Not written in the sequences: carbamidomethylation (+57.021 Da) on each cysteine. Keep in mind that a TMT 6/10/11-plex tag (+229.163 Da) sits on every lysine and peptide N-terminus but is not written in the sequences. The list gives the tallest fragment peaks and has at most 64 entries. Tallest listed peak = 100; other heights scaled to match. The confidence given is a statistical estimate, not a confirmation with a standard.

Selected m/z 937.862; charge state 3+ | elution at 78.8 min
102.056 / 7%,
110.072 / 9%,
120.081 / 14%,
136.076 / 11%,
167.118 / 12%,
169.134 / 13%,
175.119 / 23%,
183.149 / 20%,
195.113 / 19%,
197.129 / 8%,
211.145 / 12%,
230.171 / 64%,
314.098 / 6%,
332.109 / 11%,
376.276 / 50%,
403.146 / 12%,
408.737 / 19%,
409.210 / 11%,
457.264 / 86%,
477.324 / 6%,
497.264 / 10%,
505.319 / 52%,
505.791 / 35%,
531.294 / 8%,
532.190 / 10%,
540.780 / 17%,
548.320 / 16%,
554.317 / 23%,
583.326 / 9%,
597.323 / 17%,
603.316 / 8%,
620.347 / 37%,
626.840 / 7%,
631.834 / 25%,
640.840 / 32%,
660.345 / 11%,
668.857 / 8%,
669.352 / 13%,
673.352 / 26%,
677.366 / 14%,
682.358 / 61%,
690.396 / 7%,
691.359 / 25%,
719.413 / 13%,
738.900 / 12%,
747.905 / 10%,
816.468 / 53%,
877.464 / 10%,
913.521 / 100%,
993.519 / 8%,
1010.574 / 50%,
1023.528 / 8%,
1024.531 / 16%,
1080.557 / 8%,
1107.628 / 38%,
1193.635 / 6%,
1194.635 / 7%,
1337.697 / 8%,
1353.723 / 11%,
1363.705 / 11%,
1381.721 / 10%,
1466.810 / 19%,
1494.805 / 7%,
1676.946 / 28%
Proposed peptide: TRTEFESLSTLPLPPPPVDEK (prob. 0.99)
Modifications: only the fixed ones
Formula: C122[13C]8H209N27[15N]2O39
Calculated monoisotopic mass: 2810.5472 Da
Backbone bonds with an ion: 14 of 20
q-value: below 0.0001
Taxon: Mus musculus
Measured neutral mass: 2810.564 Da
What each peak is:
102.06	imm(E)
120.08	imm(F)
167.12	internal PP-CO
169.13	internal PV-CO
183.15	internal LP-CO
195.11	internal PP
197.13	internal PV
211.15	internal LP
230.17	whole tag
376.28	y1
408.74	y5²⁺
409.21	internal PPVD
457.26	y6²⁺
497.26	b6²⁺
505.32	y2
505.79	y7²⁺
540.78	b7²⁺
554.32	y8²⁺
597.32	b8²⁺
603.32	y3-NH3
620.35	y3
631.83	b9-H2O²⁺
640.84	b9²⁺
682.36	b10-H2O²⁺
691.36	b10²⁺
719.41	y4
738.90	b11-H2O²⁺
747.91	b11²⁺
816.47	y5
913.52	y6
993.52	b6
1010.57	y7
1080.56	b7
1107.63	y8
1193.64	b8
1194.64	b8+i
1353.72	a10
1363.71	b10-H2O
1381.72	b10
1466.81	a11
1494.81	b11

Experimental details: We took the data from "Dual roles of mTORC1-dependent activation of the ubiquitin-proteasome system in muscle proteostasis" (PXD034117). The sample material stems from Mus musculus. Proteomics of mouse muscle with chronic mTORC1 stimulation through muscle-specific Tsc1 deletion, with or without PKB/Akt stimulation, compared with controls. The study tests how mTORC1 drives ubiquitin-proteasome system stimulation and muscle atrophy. Sample conditions: material: skeletal muscle. Cleavage enzyme: trypsin. Run on Q Exactive HF.